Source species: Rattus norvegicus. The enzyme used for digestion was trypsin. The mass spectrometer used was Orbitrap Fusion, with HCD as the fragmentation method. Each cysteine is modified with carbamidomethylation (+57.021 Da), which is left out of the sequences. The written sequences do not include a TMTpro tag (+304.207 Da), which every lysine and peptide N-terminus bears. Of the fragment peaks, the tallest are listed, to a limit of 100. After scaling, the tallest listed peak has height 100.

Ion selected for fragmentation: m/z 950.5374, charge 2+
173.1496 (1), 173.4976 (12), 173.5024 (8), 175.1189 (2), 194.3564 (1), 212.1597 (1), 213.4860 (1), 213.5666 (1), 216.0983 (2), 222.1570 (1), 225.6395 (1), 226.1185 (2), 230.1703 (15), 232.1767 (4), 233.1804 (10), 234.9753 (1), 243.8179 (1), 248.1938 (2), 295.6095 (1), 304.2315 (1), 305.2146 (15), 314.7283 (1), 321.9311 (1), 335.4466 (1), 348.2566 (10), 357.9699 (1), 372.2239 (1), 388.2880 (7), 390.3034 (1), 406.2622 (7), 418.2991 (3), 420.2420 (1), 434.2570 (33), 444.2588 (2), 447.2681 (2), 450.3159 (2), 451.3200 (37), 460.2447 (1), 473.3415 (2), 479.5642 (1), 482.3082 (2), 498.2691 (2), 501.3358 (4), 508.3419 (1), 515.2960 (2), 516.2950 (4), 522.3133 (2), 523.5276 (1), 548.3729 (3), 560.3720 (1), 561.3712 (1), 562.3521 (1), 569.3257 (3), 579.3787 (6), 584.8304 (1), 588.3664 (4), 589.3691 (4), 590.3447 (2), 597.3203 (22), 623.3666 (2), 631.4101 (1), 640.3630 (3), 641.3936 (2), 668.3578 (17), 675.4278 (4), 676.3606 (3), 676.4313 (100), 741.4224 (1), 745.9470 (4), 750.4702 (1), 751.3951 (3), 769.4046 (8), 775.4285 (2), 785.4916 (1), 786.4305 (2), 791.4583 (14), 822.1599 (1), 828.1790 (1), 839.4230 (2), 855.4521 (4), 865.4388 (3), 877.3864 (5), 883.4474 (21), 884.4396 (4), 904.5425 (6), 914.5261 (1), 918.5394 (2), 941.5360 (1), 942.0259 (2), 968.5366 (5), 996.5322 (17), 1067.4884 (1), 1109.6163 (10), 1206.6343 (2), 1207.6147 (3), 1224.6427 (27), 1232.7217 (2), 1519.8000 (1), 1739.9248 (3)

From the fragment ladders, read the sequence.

The precursor is at m/z 950.5374, its charge is 2+, and its neutral mass is 1899.060 Da.

The y ladder begins at 19.018 (water plus a proton) and is read from the C-terminus:
y1 451.3200: +432.3022 = K(+304.21)
y2 579.3787: +128.0587 = Q
y3 676.4313: +97.0526 = P
y4 791.4583: +115.0270 = D
y5 904.5425: +113.0842 = L/I
y ion 1232.7217: +328.1792 = an open gap
MH+ - last y ion: 667.35 = an open gap

b series from the N-terminal end, starting value H+ (1.007):
b1 434.2570: +433.2497 = E with the terminal +304.21
b2 597.3203: +163.0633 = Y
b3 668.3578: +71.0375 = A
b4 769.4046: +101.0468 = T
b5 883.4474: +114.0428 = N
b6 996.5322: +113.0848 = L/I
b7 1109.6163: +113.0841 = L/I
b8 1224.6427: +115.0264 = D
Step from the last b ion to MH+ less water: 657.41 = an open gap

Assigned peptide EYATNLLDPQK, theoretical mass 1899.060 Da. The ladders do not distinguish L from I.

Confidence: near certain
Peak annotations: 676.4313: y3, 451.3200: y1, 434.2570: b1, 1224.6427: b8, 597.3203: b2, 883.4474: b5, 668.3578: b3, 996.5322: b6, 305.2146: intact tag, 791.4583: y4, 1109.6163: b7, 769.4046: b4, 406.2622: a1, 904.5425: y5, 579.3787: y2, 968.5366: a6, 855.4521: a5, 1207.6147: b8-17, 640.3630: a3, 569.3257: a2, 865.4388: b5-18, 751.3951: b4-18, 942.0259: prec-17^2+, 226.1185: internal PQ, 1206.6343: b8-18, 1232.7217: y8, 216.0983: internal TN, 444.2588: y5-17^2+, 561.3712: y2-18, 562.3521: y2-17, 941.5360: prec-18^2+